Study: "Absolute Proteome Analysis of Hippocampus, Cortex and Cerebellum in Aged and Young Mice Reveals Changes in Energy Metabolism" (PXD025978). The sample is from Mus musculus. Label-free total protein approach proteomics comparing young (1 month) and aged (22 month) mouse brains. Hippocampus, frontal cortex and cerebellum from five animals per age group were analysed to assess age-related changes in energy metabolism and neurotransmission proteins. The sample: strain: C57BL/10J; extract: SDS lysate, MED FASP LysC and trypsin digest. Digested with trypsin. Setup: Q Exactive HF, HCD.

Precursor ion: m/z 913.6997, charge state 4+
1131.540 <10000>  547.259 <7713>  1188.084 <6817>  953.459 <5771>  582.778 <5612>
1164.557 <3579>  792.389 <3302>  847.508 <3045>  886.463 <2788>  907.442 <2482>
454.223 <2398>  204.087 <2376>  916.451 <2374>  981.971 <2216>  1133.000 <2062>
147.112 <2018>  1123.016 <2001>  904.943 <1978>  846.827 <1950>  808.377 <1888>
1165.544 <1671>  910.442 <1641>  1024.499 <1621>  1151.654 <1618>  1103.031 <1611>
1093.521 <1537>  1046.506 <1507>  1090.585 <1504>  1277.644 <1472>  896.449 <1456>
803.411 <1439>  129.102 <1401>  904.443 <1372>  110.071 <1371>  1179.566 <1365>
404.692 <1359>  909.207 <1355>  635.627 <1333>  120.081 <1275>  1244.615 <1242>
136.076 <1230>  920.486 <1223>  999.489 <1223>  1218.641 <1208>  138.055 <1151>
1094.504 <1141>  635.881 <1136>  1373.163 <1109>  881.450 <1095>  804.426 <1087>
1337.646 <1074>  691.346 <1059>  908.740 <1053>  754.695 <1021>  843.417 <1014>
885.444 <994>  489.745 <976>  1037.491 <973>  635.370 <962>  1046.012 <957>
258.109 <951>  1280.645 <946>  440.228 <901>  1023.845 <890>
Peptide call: NLM[Oxidation]HAPQVADAILGNQMFTHYDRAHIAQLCEK
Assignment confidence: 70%
Competing matches: NLMH[Oxidation]APQVADAILGNQMFTHYDRAHIAQLCEK (prob. 15%); NLMHAP[Oxidation]QVADAILGNQMFTHYDRAHIAQLCEK (prob. 15%)
Precursor neutral mass: 3650.770 Da
Fragment matches (best match):
ion	m/z
y19²⁺	1131.54
b10²⁺	547.26
y20²⁺	1188.08
b11²⁺	582.78
b11	1164.56
y13²⁺	792.39
b8	907.44
b8²⁺	454.22
y15²⁺	916.45
y16²⁺	981.97
y1	147.11
y19-NH3²⁺	1123.02
b7	808.38
y18²⁺	1103.03
b10	1093.52
y17²⁺+i	1046.51
b12	1277.64
y1-H2O	129.10
b24³⁺	904.44
immonium H	110.07
y20-NH3²⁺	1179.57
b7²⁺	404.69
p-H2O⁴⁺	909.21
immonium F	120.08
y21²⁺	1244.62
immonium Y	136.08
b20-H2O²⁺	1094.50
y24²⁺	1373.16
y7	804.43
y23²⁺	1337.65
y6	691.35
y19³⁺	754.70
b9²⁺	489.75
y17-NH3²⁺	1037.49
y17²⁺	1046.01
ADA internal	258.11
y27³⁺	1023.85